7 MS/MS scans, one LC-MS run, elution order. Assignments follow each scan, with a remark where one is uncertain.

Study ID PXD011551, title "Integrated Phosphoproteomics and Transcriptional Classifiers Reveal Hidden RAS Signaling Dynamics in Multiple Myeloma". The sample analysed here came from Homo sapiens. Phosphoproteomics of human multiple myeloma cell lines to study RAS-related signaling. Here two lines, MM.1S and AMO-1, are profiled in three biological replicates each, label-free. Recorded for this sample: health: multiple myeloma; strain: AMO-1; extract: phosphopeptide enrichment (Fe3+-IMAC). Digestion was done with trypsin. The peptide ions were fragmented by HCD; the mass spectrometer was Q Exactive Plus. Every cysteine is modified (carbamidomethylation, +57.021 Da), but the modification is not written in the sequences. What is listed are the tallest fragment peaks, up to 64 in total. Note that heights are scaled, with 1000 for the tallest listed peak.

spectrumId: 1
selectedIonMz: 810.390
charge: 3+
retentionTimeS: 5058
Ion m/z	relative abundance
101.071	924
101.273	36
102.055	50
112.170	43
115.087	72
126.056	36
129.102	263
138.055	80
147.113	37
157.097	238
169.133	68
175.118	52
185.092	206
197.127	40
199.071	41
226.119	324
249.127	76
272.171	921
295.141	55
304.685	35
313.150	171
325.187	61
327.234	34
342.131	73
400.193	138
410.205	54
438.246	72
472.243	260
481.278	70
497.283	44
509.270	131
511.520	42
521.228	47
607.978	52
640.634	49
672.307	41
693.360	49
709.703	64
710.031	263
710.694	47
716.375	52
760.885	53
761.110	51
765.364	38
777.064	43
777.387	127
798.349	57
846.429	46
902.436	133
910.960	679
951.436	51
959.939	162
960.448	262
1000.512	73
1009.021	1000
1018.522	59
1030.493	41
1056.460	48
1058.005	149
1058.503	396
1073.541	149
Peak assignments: 101.07 immonium Q | 157.10 a2 | 169.13 internal-PV-CO | 175.12 y1 | 185.09 b2 | 197.13 internal-PV | 226.12 internal-PQ | 272.17 y2 | 295.14 b3-H2O | 313.15 b3 | 325.19 internal-QPV | 410.21 b4 | 438.25 y4-H3PO4 | 472.24 y9-H3PO4^2 | 481.28 a5 | 509.27 b5 | 521.23 y9^2 | 693.36 b7 | 777.06 prec-H3PO4^3 | 846.43 y8-H3PO4 | 910.96 y17-H3PO4^2 | 951.44 y17-NH3^2 | 959.94 y17^2 | 960.45 y17^2 13C | 1009.02 y19-H3PO4^2 | 1058.01 y19^2 | 1058.50 y19^2 13C
Best match: SPQPVPSPRPQSQPPHSSPS[Phospho]PR via the M+2 peak
Confidence: moderate
Other contenders: SPQPVPSPRPQSQPPHSS[Phospho]PSPR via the M+2 peak (very low)
Protein's organism: Homo sapiens; Neutral mass: 2428.148 Da (M+2 peak)

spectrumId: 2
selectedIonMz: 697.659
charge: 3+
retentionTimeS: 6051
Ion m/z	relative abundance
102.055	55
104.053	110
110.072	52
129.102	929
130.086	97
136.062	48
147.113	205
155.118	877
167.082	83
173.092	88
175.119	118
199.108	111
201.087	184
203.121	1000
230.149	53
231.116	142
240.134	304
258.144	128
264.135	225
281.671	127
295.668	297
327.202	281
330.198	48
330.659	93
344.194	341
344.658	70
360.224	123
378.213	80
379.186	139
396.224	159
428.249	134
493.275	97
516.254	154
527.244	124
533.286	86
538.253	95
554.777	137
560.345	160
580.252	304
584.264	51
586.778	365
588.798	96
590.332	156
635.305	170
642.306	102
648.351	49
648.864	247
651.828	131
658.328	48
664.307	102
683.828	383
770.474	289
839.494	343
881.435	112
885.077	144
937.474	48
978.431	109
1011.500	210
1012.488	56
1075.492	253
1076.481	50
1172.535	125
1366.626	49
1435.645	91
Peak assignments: 104.05 immonium M | 175.12 y1 | 203.12 a2 | 231.12 b2 | 327.20 internal-PTK | 516.25 y5-CH4SO | 538.25 y11^2 | 554.78 y12-CH4SO^2 | 580.25 y5 | 586.78 y12^2 | 635.31 y13^2 | 642.31 b13^2 | 651.83 y14-CH4SO^2 | 683.83 y14^2 | 881.44 y18-H3PO4^2 | 978.43 y10 | 1011.50 y11-CH4SO | 1075.49 y11 | 1172.54 y12
Best match: VMPTKS[Phospho]PPPPGGGNLGM[Oxidation]NSR via the M+1 peak
Confidence: moderate
Other contenders: VMPT[Phospho]KSPPPPGGGNLGM[Oxidation]NSR via the M+1 peak (very low)
Protein's organism: Homo sapiens; Neutral mass: 2089.955 Da (M+1 peak)

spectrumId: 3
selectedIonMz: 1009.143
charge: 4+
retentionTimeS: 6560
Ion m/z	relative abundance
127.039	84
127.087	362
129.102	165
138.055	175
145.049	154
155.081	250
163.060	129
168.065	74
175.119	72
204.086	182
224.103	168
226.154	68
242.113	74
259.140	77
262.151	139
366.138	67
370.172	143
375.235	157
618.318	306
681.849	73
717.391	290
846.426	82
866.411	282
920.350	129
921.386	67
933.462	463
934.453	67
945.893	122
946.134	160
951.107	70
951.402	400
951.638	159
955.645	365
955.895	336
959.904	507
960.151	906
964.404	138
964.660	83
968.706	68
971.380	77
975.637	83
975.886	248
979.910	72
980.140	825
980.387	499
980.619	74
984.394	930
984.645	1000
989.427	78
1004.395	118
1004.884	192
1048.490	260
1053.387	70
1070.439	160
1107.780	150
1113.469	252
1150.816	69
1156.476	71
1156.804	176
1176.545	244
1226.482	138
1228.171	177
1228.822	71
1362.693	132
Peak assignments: 127.09 a2 | 155.08 b2 | 175.12 y1 | 224.10 b3-H2O | 242.11 b3 | 262.15 y2 | 370.17 b4 | 375.24 y3 | 618.32 y5 | 717.39 y6 | 846.43 y7 | 866.41 y15^2 | 933.46 y8 | 984.39 prec-H3PO4^4 | 984.65 prec-H3PO4^4 13C | 1004.40 prec-H2O^4 | 1048.49 y9 | 1176.55 y10
Best match: GPSQEEEDNHS[Phospho]DEEDRAS[Phospho]EPKSQDQDSEVNELSR via the M+1 peak
Confidence: moderate
Neutral mass: 4032.543 Da (M+1 peak)

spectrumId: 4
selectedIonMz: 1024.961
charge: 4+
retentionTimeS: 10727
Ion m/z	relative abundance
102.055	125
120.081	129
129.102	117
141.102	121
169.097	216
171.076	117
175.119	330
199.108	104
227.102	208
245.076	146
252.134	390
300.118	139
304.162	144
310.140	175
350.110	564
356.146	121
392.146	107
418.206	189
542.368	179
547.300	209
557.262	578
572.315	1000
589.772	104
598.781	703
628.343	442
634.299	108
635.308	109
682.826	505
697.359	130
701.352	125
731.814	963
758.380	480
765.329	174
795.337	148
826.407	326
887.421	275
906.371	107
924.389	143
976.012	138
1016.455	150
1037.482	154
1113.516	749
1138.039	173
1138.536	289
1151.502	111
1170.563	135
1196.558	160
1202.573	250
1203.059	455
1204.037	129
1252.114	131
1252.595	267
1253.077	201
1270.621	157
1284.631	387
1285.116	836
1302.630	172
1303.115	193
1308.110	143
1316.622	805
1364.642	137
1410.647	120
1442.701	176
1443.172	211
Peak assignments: 102.06 immonium E | 120.08 immonium F | 141.10 internal-PA-CO | 169.10 internal-PA | 175.12 y1 | 199.11 internal-EP-CO | 227.10 internal-EP | 245.08 internal-DE | 350.11 internal-PAT[Phospho] | 356.15 internal-PEE | 557.26 y10^2 | 572.32 y5 | 598.78 y11-H3PO4^2 | 682.83 y13-H3PO4^2 | 701.35 y6 | 731.81 y13^2 | 758.38 y7 | 826.41 b14-H2O^2 | 887.42 y8 | 1016.46 y9 | 1113.52 y10 | 1138.54 b19^2 | 1170.56 b10-H2O | 1196.56 y11-H3PO4 | 1308.11 b22-H2O^2 | 1364.64 y13-H3PO4
Best match: RYVEPPEM[Oxidation]IGPMRPEQFSDEVEPAT[Phospho]PEEGEPATQR via the M+2 peak
Confidence: moderate
Other contenders: RYVEPPEMIGPM[Oxidation]RPEQFSDEVEPAT[Phospho]PEEGEPATQR via the M+2 peak (very low)
Neutral mass: 4095.815 Da (M+2 peak)

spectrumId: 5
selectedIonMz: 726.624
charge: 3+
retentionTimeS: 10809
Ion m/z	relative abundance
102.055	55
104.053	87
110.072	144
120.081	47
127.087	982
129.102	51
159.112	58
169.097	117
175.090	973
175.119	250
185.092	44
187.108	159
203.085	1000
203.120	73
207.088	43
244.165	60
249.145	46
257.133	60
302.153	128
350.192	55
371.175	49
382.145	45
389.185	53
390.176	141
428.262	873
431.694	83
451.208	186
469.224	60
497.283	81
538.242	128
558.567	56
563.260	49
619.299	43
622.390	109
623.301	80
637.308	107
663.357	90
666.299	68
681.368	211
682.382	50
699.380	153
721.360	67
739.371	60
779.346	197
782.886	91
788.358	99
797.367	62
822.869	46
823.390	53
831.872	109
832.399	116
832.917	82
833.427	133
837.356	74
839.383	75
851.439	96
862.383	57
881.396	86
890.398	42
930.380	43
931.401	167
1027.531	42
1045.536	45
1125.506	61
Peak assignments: 104.05 immonium M | 110.07 immonium H | 120.08 immonium F | 159.11 internal-VS-CO | 169.10 internal-VS-H2O | 175.09 a2 | 175.12 y1 | 185.09 internal-SP | 187.11 internal-VS | 203.09 b2 | 249.15 y5-H3PO4^2 | 302.15 b3 | 371.18 b4-H2O | 389.19 b4 | 390.18 y7^2 | 428.26 y4 | 431.69 y8-H3PO4^2 | 497.28 y5-H3PO4 | 681.37 y7-H3PO4 | 779.35 y7 | 839.38 b8-H3PO4 | 862.38 y8-H3PO4
Best match: AMVSPFHS[Phospho]PPST[Phospho]PSS[Phospho]PGVR
Confidence: moderate
Other contenders: AMVSPFHSPPS[Phospho]T[Phospho]PSS[Phospho]PGVR (very low); AMVS[Phospho]PFHSPPST[Phospho]PSS[Phospho]PGVR (very low)
Protein's organism: Homo sapiens; Neutral mass: 2176.850 Da

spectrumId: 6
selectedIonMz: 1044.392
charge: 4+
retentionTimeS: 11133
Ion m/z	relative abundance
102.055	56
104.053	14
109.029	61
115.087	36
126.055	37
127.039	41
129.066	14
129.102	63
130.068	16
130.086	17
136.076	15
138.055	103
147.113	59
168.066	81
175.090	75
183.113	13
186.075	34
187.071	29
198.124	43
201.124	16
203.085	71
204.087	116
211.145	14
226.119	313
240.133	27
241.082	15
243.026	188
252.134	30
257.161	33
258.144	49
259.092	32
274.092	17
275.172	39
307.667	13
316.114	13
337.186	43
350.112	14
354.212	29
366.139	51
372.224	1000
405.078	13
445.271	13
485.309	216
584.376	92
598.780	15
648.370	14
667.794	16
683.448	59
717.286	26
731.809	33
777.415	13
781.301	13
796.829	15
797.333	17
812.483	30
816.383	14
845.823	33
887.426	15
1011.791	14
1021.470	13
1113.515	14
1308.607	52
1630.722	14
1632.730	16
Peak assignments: 102.06 immonium E | 104.05 immonium M | 129.10 y1-H2O | 130.09 y1-NH3 | 147.11 y1 | 175.09 a2 | 187.07 internal-GE | 198.12 internal-PQ-CO | 203.09 b2 | 211.15 internal-IP | 226.12 internal-PQ | 241.08 internal-EE-H2O | 257.16 y2-H2O | 258.14 y2-NH3 | 259.09 internal-EE | 275.17 y2 | 316.11 internal-GEE | 354.21 y3-H2O | 372.22 y3 | 485.31 y4 | 584.38 y5 | 648.37 internal-PPPKEV | 683.45 y6 | 797.33 y14-H3PO4^2 | 812.48 y7
Best match: MAPPPKEVEEDS[Phospho]EDEEMSEDEEDDS[Phospho]S[Phospho]GEEVVIPQK
Confidence: very low
Other contenders: MAPPPKEVEEDSEDEEMS[Phospho]EDEEDDS[Phospho]S[Phospho]GEEVVIPQK (very low); MAPPPKEVEEDS[Phospho]EDEEMS[Phospho]EDEEDDSS[Phospho]GEEVVIPQK (very low); MAPPPKEVEEDS[Phospho]EDEEMS[Phospho]EDEEDDS[Phospho]SGEEVVIPQK (very low)
Neutral mass: 4173.539 Da

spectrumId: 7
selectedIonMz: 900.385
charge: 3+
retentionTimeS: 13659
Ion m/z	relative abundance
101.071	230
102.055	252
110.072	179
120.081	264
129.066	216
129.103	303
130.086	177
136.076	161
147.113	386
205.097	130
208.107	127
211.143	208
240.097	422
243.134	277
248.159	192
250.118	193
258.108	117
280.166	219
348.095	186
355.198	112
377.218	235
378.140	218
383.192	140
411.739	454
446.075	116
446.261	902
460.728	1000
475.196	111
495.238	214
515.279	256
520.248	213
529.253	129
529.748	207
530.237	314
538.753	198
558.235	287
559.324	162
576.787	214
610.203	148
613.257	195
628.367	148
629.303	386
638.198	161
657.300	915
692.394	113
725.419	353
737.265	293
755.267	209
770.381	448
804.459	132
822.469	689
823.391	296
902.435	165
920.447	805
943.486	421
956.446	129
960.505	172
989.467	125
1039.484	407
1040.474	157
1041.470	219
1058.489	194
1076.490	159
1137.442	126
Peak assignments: 101.07 immonium Q | 102.06 immonium E | 129.10 y1-H2O | 130.09 y1-NH3 | 147.11 y1 | 211.14 internal-PL | 240.10 internal-EQ-H2O | 243.13 internal-LE | 248.16 y2 | 258.11 internal-EQ | 348.10 b3-H3PO4 | 378.14 internal-S[Phospho]PL | 411.74 y8-H3PO4^2 | 446.08 b3 | 446.26 y4 | 460.73 y8^2 | 475.20 internal-PS[Phospho]PL | 495.24 y9-H3PO4^2 | 515.28 y5-H3PO4 | 538.75 y10-H3PO4^2 | 558.24 b5-H3PO4 | 613.26 y5 | 628.37 y6-H3PO4 | 638.20 b5-H2O | 657.30 b6-H3PO4 | 725.42 y7-H3PO4 | 737.27 b6-H2O | 770.38 b7-H3PO4 | 822.47 y8-H3PO4 | 823.39 y7 | 902.44 y8-H2O | 920.45 y8 | 956.45 b9-H3PO4 | 989.47 y9-H3PO4 | 1076.49 y10-H3PO4
Best match: T[Phospho]PS[Phospho]PLVLEGTIEQSS[Phospho]PPLS[Phospho]PTTK
Confidence: high
Matched intensity: 66%; Backbone bonds with an ion: 7 of 22; Protein's organism: Homo sapiens; Neutral mass: 2698.133 Da